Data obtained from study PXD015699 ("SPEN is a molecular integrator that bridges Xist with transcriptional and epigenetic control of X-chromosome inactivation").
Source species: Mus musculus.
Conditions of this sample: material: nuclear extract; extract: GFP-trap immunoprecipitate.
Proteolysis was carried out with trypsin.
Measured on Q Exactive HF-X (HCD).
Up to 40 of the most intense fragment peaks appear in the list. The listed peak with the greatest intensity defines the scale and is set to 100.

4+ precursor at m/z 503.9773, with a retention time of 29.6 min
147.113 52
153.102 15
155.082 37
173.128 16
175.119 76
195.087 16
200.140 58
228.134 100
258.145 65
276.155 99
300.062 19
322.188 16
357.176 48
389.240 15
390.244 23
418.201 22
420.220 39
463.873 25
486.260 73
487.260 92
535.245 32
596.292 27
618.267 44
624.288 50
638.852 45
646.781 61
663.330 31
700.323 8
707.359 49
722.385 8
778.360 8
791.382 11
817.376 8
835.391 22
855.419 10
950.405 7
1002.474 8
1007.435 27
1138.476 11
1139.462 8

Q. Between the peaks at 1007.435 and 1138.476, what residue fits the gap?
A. Peak-to-peak difference 131.041; matches methionine (M), residue mass 131.040.

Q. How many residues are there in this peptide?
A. 21 residues.

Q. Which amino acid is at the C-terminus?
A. Arginine, R.

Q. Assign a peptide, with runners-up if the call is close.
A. GHFGPGAPGPMGDGDKDSGTR (99%)

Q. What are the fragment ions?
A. 175.119 [y1]; 646.781 [y13 2+]; 624.288 [b7]; 618.267 [b14 2+]; 420.220 [y4]; 535.245 [y5]; 1007.435 [y10]; 596.292 [a7]; 463.873 [y14 3+]; 835.391 [y8]; 418.201 [y8 2+]; 195.087 [b2]; 1138.476 [y11]; 817.376 [y8-H2O]; 778.360 [b9]; 950.405 [y9]

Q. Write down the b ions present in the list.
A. b2, b7, b9 and b14.

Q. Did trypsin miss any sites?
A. The count is 1, after K16.